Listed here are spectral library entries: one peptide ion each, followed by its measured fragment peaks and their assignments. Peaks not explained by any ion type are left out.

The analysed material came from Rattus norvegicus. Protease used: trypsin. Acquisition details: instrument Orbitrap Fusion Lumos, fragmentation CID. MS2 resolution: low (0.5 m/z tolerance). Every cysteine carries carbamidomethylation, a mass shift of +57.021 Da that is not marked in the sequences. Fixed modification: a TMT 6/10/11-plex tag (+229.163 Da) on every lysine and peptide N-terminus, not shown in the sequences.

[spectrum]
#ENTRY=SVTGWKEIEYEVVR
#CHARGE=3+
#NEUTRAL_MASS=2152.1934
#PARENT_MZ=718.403
m/e	Relative	label
373.3	83	y3
517.3	75	b3
559.5	204	b6^2
624.1	391	b7^2
665.4	226	y5
666.4	128	y5+i
680.3	148	b8^2
697.2	849	y9^2
712.7	218	prec-H2O^3
745.0	366	b9^2
819.3	89	y11^2
826.6	284	b10^2
869.8	134	y12^2
891.3	999	b11^2
907.5	99	y7
908.4	53	y7+i
918.9	66	y13^2
940.8	447	b12^2
990.3	406	b13^2
1036.7	67	y8
Conf.: 0.99

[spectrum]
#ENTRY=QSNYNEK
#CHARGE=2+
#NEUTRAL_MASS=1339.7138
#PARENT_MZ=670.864
m/e	Relative	label
330.2	60	a1
358.2	148	b1
376.2	181	y1
445.4	54	b2
505.2	66	y2
559.3	120	b3
619.3	109	y3
662.1	999	prec-H2O^2
722.4	63	b4
782.4	102	y4
836.3	75	b5
896.5	130	y5
937.4	71	a6
965.5	184	b6
983.5	549	y6
984.6	38	y6+i
Conf.: 0.99

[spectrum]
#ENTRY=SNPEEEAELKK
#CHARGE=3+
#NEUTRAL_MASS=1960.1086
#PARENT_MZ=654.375
m/e	Relative	label
317.2	105	b1
367.4	109	y2^2
376.3	357	y1
423.9	596	y3^2
431.3	332	b2
488.4	213	y4^2
524.0	999	y5^2
588.6	518	y6^2
644.0	131	y7-H2O^2
648.7	980	prec-H2O^3
733.5	137	y2
765.8	647	y9^2
786.4	292	b5
793.6	580	b10^2
823.1	455	y10^2
846.7	137	y3
915.4	301	b6
916.4	163	b6+i
986.6	112	b7
1115.6	214	b8
1116.6	151	b8+i
Conf.: 0.99